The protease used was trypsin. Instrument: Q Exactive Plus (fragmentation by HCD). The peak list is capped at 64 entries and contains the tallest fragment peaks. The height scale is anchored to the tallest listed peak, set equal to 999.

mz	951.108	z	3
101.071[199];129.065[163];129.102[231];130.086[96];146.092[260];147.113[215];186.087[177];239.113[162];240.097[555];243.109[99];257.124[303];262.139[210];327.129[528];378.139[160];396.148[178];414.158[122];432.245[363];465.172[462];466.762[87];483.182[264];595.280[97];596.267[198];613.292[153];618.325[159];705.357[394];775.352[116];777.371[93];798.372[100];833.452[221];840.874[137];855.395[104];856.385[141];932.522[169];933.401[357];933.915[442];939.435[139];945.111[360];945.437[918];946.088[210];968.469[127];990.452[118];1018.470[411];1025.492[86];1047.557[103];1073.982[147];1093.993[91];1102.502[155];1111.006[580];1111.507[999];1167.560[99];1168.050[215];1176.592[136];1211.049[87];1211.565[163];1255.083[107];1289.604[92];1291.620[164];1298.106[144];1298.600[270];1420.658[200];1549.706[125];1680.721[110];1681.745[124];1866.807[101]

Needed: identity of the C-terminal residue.
The residue is lysine (K).

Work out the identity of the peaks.
y20²⁺ iso1: 1111.507
parent-NH3³⁺: 945.437
y20²⁺: 1111.006
b2-NH3: 240.097
b3-NH3: 327.129
y18²⁺: 1018.470
y6: 705.357
y4: 432.245
parent-H2O³⁺: 945.111
b2: 257.124
y24²⁺ iso1: 1298.600
y1-H2O: 129.102
y7: 833.452
y1: 147.113
y2: 262.139
y12: 1420.658
a1: 101.071
int GQ: 186.087
y8: 932.522
y11: 1291.620
b2-H2O: 239.113
y5: 618.325
y20-NH3²⁺: 1102.502
b6-H2O: 613.292
b20²⁺: 1073.982
y24²⁺: 1298.106
b9-NH3: 856.385
y14²⁺: 840.874
y10: 1176.592
b10-H2O: 968.469
y13: 1549.706
b4-NH3: 414.158
y13²⁺: 775.352
b9-H2O: 855.395
y9: 1047.557
b8-H2O: 798.372
int GQG: 243.109
y21²⁺: 1167.560
y1-NH3: 130.086
y8²⁺: 466.762
b11-H2O: 1025.492

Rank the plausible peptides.
QQSSSIGQGLGQMEEDEDVKSWGLDK (99%)

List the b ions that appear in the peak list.
b2 and b20.

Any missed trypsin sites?
1 altogether: after K20.

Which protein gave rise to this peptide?
ABM domain-containing protein (AXG93_4003s1210, A0A176W995), residues 223 to 248.

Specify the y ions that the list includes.
y1, y2, y4, y5, y6, y7, y8, y9, y10, y11, y12, y13, y14, y18, y20, y21 and y24.